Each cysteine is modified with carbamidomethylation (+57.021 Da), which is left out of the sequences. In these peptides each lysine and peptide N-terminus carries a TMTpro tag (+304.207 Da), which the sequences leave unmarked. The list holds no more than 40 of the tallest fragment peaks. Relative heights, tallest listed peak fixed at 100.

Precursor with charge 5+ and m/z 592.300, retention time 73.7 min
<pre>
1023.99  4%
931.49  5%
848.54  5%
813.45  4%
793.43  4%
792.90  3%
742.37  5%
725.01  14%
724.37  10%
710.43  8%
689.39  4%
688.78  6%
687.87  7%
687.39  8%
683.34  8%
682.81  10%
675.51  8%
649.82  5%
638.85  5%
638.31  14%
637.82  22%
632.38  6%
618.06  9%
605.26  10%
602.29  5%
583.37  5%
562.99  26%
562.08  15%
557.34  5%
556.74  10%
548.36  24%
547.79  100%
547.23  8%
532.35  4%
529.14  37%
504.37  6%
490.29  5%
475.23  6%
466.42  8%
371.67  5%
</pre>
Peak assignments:
- y4, 490.29
- y5 +D, 605.26
- y6 +H, 742.37
- y6++, 371.67
- y7 +A, 813.45
- y11++, 602.29
- y12++ +A, 637.82
- y13++ +V, 687.39
- y19+++, 675.51
- b3 +YLE, 710.43
- b6++ +SHE, 532.35
- b11+++, 529.14
- b12+++ +V, 562.08
- b16+++, 682.81
- b10++ or y6-H2O, 724.37
Rank 1: YLESHEEALAHVAGYAVAHDVSER
Confidence: 99%
Modified residues: only the fixed ones
Theoretical neutral mass: 2956.4640 Da
Share of listed intensity explained: 34%
Bonds covered: 11 of 23
From protein: 2-hydroxyhepta-2,4-diene-1,7-dioate isomerase (KY5_3012c, A0A291Q8A1)
Species: Streptomyces formicae

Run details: Derived from Streptomyces formicae. The sample: material: whole-cell biomass; medium: SFM agar; time: 5 days growth. Proteolytic enzyme: trypsin. How were the spectra acquired? On Orbitrap Eclipse, using CID. Fragment tolerance: 0.5 m/z.